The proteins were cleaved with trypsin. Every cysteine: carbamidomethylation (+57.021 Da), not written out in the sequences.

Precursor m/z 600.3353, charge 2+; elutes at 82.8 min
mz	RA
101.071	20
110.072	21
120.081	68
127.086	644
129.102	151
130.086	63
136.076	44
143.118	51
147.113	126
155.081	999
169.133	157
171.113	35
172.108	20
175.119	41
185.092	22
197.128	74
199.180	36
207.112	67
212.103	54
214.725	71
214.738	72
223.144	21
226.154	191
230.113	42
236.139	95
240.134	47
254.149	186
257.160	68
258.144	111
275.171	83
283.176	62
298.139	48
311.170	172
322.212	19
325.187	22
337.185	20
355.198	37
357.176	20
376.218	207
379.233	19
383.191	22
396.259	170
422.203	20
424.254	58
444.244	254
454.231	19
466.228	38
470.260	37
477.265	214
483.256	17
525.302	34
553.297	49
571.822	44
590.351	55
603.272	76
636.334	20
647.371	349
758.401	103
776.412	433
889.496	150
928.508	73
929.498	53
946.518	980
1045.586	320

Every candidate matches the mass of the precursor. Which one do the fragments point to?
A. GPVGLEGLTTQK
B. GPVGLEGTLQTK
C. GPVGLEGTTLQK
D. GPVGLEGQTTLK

Option A. Ion types: b and y; matched: 16 for A, 14 for B, 14 for C and 13 for D.

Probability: 99%
Explained peaks:
mz,ion
101.071,immonium Q
127.086,a2
129.102,y1-H2O
130.086,y1-NH3
143.118,int(GL-CO)
147.113,y1
155.081,b2
169.133,int(PV-CO)
171.113,int(GL)
197.128,int(PV)
212.103,int(TQ-H2O)
226.154,a3
230.113,int(TQ)
236.139,b3-H2O
254.149,b3
257.160,y2-H2O
258.144,y2-NH3
275.171,y2
283.176,a4
311.170,b4
357.176,int(GLEG)
376.218,y3
396.259,a5
424.254,b5
444.244,int(LTTQ)
477.265,y4
525.302,a6
553.297,b6
571.822,y11++
590.351,y5
647.371,y6
758.401,y7-H2O
776.412,y7
889.496,y8
928.508,y9-H2O
929.498,y9-NH3
946.518,y9
1045.586,y10